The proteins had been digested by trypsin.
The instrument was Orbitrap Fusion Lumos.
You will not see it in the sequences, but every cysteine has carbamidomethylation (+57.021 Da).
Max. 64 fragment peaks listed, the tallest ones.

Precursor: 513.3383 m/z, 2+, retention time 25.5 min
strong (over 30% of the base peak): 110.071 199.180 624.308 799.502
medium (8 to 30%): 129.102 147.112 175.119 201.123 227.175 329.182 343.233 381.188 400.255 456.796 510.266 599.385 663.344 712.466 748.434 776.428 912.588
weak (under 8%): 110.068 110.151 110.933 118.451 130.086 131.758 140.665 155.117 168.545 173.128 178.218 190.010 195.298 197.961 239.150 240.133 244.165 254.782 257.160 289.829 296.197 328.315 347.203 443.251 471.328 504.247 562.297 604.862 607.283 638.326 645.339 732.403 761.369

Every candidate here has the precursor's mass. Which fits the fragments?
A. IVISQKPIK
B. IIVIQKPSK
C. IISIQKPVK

Candidate C, IISIQKPVK.

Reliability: 0.99
Assignments: 799.50 (y7), 199.18 (a2), 129.10 (y1-H2O), 400.26 (y7^2), 227.18 (b2), 912.59 (y8), 343.23 (y3), 201.12 (IS internal), 147.11 (y1), 329.18 (SIQ internal), 456.80 (y8^2), 599.39 (y5), 712.47 (y6), 173.13 (IS-CO internal), 471.33 (y4), 130.09 (y1-NH3), 296.20 (b3-H2O), 257.16 (QK internal)